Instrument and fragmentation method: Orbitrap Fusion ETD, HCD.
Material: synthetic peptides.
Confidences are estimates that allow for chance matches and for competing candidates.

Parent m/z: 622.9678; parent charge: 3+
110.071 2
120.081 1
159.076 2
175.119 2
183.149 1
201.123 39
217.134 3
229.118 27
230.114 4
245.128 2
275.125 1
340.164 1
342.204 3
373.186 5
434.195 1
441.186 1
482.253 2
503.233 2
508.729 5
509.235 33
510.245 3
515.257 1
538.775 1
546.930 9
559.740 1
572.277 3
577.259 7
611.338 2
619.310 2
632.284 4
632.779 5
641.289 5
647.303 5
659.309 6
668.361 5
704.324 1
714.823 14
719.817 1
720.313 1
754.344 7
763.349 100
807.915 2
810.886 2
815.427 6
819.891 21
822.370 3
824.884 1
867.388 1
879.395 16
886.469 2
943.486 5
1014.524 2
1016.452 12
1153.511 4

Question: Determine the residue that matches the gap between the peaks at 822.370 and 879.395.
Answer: Taking the difference yields 57.025, in agreement with glycine (G), residue mass 57.021.

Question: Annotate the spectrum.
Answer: 175.119: y1+ +R, 515.257: y4+ +PNE, 572.277: y5+ +G, 659.309: y6+ +S, 822.370: y7+ +Y, 879.395: y8+ +G, 1016.452: y9+ +H, 508.729: y9++, 1153.511: y10+ +H, 577.259: y10++, 641.289: y11++ +Q, 714.823: y12++ +F, 763.349: y13++ +P, 509.235: y13+++, 819.891: y14++ +L, 546.930: y14+++, 229.118: b2+ +DI, 342.204: b3+ +L, 632.284: y11-H2O++, 632.779: y11-NH3++, 754.344: y13-H2O++, 810.886: y14-H2O++, 201.123: a2+, 217.134: internal PF-CO, 245.128: internal PF, 275.125: internal HH, 373.186: internal PFQ, 510.245: internal PFQH, 647.303: internal PFQHH, 704.324: internal PFQHHG, 110.071: immonium H, 120.081: immonium F

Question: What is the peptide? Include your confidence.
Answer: DILPFQHHGYSGPNER (99%)